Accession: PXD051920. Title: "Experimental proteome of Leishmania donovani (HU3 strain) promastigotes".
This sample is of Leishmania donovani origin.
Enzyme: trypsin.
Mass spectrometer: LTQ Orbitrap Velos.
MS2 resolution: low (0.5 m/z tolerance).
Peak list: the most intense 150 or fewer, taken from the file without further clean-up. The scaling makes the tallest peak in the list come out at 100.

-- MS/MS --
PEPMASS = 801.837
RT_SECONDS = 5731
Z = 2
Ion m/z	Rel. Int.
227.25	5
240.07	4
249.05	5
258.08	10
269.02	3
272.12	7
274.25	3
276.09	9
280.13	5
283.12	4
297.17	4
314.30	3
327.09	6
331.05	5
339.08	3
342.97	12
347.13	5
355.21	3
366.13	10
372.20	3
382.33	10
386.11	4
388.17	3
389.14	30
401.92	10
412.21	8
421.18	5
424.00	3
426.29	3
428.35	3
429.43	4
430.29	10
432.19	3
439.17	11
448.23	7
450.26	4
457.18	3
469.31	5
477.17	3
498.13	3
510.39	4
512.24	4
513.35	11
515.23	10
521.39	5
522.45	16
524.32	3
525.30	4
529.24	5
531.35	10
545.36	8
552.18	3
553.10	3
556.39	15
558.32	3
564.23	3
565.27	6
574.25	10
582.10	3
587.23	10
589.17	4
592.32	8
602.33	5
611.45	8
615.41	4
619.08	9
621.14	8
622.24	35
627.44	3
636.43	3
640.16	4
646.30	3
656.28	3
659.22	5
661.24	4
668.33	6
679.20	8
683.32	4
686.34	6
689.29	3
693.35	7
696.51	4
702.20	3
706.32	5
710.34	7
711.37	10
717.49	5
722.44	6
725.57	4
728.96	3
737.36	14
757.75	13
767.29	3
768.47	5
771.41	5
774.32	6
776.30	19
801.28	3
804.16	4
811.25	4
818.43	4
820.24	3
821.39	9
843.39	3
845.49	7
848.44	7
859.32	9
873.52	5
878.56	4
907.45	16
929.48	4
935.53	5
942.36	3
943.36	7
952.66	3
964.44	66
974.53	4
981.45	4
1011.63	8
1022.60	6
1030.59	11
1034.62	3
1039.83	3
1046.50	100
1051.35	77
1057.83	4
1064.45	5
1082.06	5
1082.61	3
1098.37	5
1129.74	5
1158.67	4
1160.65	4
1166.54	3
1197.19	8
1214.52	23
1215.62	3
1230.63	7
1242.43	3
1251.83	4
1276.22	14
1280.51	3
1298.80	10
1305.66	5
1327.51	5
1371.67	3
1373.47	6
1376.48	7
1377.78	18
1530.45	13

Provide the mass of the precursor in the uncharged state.
1601.659 Da = 2 × (m/z − 1.00728).

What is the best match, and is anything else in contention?
1) C[Carbamidomethyl]DLYSGLGDTC[Carbamidomethyl]EGR, probability 0.99

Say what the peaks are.
y5 (622.24); y6 (737.36); y8 (907.45); y9 (964.44); y10 (1051.35); y11 (1214.52); y12 (1327.51); b2 (276.09); b3 (389.14); b4 (552.18); b9 (981.45); b11 (1242.43); y7-H2O (776.30); b2-H2O (258.08); b5-H2O (621.14); b6-NH3 (679.20); b8-H2O (848.44); b10-H2O (1064.45); a6 (668.33); y11 13C (1215.62)

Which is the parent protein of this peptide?
Uncharacterized protein (CGC20_35450, A0A3S7WRC9), residues 284 to 297 (not unique: other genes encoding it, 1).